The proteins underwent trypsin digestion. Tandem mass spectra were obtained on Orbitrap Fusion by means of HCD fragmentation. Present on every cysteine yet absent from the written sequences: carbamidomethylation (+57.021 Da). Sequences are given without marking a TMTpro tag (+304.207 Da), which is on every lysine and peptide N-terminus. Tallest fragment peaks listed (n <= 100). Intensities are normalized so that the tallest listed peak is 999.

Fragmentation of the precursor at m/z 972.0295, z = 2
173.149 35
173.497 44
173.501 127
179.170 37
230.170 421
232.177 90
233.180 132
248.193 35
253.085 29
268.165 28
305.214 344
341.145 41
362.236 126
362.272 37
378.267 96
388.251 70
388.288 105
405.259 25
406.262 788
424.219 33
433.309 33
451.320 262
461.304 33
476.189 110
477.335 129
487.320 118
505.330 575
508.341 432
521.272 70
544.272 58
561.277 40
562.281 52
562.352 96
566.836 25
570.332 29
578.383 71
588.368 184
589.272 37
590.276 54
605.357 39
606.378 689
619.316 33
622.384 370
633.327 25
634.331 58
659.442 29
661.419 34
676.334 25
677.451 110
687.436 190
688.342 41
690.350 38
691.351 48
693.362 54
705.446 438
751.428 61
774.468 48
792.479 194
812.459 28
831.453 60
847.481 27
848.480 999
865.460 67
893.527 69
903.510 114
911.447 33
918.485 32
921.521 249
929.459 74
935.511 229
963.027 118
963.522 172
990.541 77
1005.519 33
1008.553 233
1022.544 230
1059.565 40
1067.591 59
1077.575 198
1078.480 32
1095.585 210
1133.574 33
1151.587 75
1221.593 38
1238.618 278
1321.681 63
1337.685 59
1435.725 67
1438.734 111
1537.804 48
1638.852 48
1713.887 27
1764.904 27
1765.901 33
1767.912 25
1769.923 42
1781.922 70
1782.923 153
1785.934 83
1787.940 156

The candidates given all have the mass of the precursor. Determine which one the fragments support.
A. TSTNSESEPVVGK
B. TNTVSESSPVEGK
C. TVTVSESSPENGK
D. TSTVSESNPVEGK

C

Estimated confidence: 0.99
Peak assignments:
- tag ion, 305.214
- internal PEN, 341.145
- a1, 378.267
- b1, 406.262
- y1-H2O, 433.309
- y1, 451.320
- a2, 477.335
- b2-H2O, 487.320
- b2, 505.330
- y2, 508.341
- a3, 578.383
- b3-H2O, 588.368
- y3-NH3, 605.357
- b3, 606.378
- y3, 622.384
- a4, 677.451
- b4-H2O, 687.436
- b4, 705.446
- y4, 751.428
- b5-H2O, 774.468
- b5, 792.479
- y5-NH3, 831.453
- y5, 848.480
- a6, 893.527
- b6-H2O, 903.510
- y6-NH3, 918.485
- b6, 921.521
- y6, 935.511
- precursor-H2O²⁺, 963.027
- precursor-NH3²⁺, 963.522
- b7-H2O, 990.541
- y7-NH3, 1005.519
- b7, 1008.553
- y7, 1022.544
- a8, 1067.591
- b8-H2O, 1077.575
- b8, 1095.585
- y8-H2O, 1133.574
- y8, 1151.587
- y9-NH3, 1221.593
- y9, 1238.618
- b10, 1321.681
- y10, 1337.685
- b11, 1435.725
- y11, 1438.734
- y12, 1537.804